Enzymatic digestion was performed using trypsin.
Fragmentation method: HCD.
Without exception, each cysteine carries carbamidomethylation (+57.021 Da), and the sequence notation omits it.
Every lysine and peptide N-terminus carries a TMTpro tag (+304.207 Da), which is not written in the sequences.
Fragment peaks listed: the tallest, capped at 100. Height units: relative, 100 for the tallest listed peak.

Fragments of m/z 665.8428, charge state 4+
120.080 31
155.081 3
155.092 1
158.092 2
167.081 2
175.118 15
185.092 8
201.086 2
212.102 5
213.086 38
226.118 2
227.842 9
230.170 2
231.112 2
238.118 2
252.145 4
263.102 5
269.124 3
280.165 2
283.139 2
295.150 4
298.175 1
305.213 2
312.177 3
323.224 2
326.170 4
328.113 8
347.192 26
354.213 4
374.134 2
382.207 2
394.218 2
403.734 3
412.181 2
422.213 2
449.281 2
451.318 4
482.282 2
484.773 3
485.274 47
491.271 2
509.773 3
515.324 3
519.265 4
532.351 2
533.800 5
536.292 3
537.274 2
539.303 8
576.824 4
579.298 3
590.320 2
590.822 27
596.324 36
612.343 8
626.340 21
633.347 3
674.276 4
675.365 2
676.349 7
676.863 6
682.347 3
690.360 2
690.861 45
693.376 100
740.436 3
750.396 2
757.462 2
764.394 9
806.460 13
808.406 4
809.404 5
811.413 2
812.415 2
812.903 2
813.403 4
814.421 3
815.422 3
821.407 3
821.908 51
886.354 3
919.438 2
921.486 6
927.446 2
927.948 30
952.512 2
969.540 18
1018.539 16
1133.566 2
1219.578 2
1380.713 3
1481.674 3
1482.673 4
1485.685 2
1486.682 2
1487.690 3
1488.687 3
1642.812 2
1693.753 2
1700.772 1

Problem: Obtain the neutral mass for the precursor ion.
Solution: Subtract 1.00728 from the m/z and multiply the result by 4: 2659.342 Da.

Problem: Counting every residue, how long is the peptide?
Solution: Residue count: 22.

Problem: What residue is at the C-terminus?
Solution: R (arginine).

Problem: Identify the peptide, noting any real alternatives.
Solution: ARPQPDPNAEFDPDLPGGGLHR [99%]

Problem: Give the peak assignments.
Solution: 120.08 imm F, 155.08 internal PG, 158.09 y1-NH3, 175.12 y1, 185.09 internal PD-CO, 201.09 internal AE, 212.10 internal PN, 213.09 internal PD, 226.12 internal PQ, 263.10 internal FD, 269.12 internal PGGG, 283.14 internal PNA, 295.15 y2-NH3, 305.21 cleaved tag, 312.18 y2, 326.17 internal PDL, 328.11 internal DPD, 347.19 y7++, 382.21 internal PGGGL, 403.73 y8++, 412.18 internal PNAE, 482.28 y4, 485.27 b6++, 509.77 y10++, 515.32 b2-NH3, 519.27 internal PGGGLH, 532.35 b2, 533.80 b7++, 539.30 y5, 579.30 y6-NH3, 590.82 b8++, 596.32 y6, 626.34 b9++, 674.28 internal PNAEFD, 676.35 y7-NH3, 682.35 b10-NH3++, 690.86 b10++, 693.38 y7, 740.44 b4-NH3, 757.46 b4, 764.39 b11++, 806.46 y8, 812.90 b12-H2O++, 821.91 b12++, 919.44 b14-NH3++, 921.49 y9, 927.95 b14++, 952.51 b6-NH3, 969.54 b6, 1018.54 y10, 1133.57 y11, 1380.71 b10, 1642.81 b12

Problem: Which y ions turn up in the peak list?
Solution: y1, y2, y4, y5, y6, y7, y8, y9, y10 and y11.

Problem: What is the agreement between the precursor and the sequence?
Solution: The mass error is -0.2 ppm, as the calculated m/z is 665.8430.

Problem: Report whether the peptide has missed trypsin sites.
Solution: No missed cleavages.